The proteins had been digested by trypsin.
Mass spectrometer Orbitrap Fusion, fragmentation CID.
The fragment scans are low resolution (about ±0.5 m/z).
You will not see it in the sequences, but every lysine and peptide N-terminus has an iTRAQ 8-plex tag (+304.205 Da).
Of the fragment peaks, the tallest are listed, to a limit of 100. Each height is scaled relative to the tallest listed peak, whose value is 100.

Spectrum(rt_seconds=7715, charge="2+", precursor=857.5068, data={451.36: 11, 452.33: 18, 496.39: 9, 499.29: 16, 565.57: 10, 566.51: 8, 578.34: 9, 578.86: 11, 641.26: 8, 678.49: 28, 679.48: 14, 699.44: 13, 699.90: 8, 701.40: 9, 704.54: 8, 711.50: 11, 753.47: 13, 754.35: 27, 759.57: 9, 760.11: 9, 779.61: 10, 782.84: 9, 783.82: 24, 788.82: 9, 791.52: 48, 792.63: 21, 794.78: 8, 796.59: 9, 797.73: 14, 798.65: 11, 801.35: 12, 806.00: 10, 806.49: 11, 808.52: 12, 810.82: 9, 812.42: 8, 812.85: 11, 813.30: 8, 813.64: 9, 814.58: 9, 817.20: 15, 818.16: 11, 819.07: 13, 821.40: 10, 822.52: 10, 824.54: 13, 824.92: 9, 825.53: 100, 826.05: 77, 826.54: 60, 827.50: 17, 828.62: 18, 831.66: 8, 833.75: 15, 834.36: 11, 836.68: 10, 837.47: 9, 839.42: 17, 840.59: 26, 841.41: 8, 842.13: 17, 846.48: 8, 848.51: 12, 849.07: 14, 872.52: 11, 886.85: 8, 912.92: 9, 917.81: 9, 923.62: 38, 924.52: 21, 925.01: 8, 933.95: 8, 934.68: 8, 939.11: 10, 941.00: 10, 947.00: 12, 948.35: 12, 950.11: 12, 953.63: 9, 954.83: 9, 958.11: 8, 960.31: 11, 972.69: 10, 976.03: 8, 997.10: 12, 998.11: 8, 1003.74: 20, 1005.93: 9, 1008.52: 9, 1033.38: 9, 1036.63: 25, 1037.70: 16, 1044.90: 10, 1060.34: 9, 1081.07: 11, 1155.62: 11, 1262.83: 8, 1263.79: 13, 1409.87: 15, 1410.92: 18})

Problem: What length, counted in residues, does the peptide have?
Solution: 9 residues.

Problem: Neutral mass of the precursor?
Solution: 1712.999 Da = 2 × (m/z − 1.00728).

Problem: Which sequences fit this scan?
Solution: FLILPDM(+15.99)LK
Match confidence: almost certain

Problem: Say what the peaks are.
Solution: y1 451.36; y3 711.50; y4 826.54; y5 923.62; y6 1036.63; y8 1262.83; b1 452.33; b3 678.49; b4 791.52; b6 1003.74; b8 1263.79; y4-18 808.52; p-18^2 848.51; b3 M+1 679.48; b4 M+1 792.63; y4 M+1 827.50; y5 M+1 924.52; y6 M+1 1037.70

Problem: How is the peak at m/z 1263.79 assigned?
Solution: Assignment for m/z 1263.79: b8, i.e. the first 8 residues (FLILPDML), charge 1+.